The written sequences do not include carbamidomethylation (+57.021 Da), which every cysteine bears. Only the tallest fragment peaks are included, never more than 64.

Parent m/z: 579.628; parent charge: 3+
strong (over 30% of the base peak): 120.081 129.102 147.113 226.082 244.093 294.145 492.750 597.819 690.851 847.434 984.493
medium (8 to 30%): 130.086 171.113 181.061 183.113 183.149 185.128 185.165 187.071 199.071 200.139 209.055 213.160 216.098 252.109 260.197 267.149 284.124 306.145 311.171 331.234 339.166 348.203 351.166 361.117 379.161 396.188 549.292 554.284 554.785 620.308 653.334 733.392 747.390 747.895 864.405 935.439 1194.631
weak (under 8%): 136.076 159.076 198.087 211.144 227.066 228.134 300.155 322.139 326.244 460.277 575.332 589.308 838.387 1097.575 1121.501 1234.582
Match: ENLGEPLHNICEALK
Reliability: almost certain, 99%
Competing matches: none
Formula: C74H121N21O25S | Explained intensity: 71% | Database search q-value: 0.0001 | Source protein: UDP-N-acetylglucosamine 2-epimerase (non-hydrolyzing) (Cthe_2601, A3DIM2) | Taxon: Acetivibrio thermocellus | Stretches of unproven order: E1-N2, G4-E5
Annotated peaks: 129.102 (y_1-H2O), 130.086 (y_1-NH3), 147.113 (y_1), 159.076 (internal GE-CO), 171.113 (internal LG), 183.149 (internal PL-CO), 185.128 (internal AL), 187.071 (internal GE), 200.139 (internal NL-CO), 211.144 (internal PL), 216.098 (a_2), 226.082 (b_2-H2O), 227.066 (b_2-NH3), 228.134 (internal NL), 244.093 (b_2), 252.109 (internal HN), 260.197 (y_2), 284.124 (internal GEP), 300.155 (internal LGE), 331.234 (y_3), 339.166 (b_3-H2O), 348.203 (internal PLH), 361.117 (internal CEA), 396.188 (b_4-H2O), 460.277 (y_4), 492.750 (y_8++), 549.292 (y_9++), 575.332 (internal PLHNI), 589.308 (y_10-NH3++), 597.819 (y_10++), 620.308 (y_5), 653.334 (y_11-H2O++), 690.851 (y_12++), 733.392 (y_6), 747.390 (y_13++), 747.895 (y_13++ M+1), 847.434 (y_7), 984.493 (y_8), 1097.575 (y_9), 1194.631 (y_10)

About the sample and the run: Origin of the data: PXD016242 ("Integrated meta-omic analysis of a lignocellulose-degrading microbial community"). Proteins were proteolysed with trypsin. Mass spectrometer: Q Exactive. Fragmentation method: HCD.